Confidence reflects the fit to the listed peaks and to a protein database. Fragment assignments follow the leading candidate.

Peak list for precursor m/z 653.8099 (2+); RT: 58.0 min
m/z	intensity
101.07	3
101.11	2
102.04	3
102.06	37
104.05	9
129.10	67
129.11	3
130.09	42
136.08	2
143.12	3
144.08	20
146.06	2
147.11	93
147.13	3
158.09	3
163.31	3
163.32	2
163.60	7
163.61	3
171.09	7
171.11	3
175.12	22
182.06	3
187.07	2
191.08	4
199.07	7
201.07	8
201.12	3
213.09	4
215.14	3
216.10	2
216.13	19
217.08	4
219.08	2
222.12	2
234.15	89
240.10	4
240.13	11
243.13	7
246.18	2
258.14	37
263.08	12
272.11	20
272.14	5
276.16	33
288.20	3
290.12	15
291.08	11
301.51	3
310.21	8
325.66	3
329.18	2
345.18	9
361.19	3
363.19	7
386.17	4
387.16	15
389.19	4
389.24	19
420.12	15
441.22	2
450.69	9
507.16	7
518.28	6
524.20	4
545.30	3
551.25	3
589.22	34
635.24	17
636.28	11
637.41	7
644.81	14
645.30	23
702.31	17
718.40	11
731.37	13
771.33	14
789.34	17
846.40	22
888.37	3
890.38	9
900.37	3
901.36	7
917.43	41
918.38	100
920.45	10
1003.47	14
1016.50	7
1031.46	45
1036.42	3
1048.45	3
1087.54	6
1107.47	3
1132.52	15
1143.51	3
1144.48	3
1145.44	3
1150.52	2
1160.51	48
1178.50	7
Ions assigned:
y1: 147.11
y2: 276.16
y3: 389.24
y4: 518.28
y6: 718.40
y8: 920.45
y10: 1150.52
b2: 272.14
b3: 387.16
b5: 589.22
b6: 702.31
b7: 789.34
b8: 918.38
b9: 1031.46
b10: 1160.51
y1-H2O: 129.10
y1-NH3: 130.09
y2-H2O: 258.14
y10-H2O: 1132.52
b7-H2O: 771.33
b7-H2O++: 386.17
b8-H2O: 900.37
b8-NH3: 901.36
b8-H2O++: 450.69
a1: 129.11
a8: 890.38
a9: 1003.47
prec-H2O++: 644.81
prec-NH3++: 645.30
int SE-H2O: 199.07
int LS: 201.12
int EL-CO: 215.14
int SE: 217.08
int EL: 243.13
immonium K: 101.11
immonium E: 102.06
Peptide matches:
1. RDDSDLSELEK	99%
PTMs: none | Theoretical neutral mass: 1305.6048 Da | Bonds covered: 9 of 10 | Species: Gallus gallus | Measured neutral mass: 1305.605 Da | Residues whose order the peaks leave open: S4-D5

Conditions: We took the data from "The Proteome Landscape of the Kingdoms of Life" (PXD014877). Conditions of this sample: organism: Gallus gallus; fraction: high-pH fraction 7. Peptides were generated by digestion with trypsin. Measured on Q Exactive (HCD).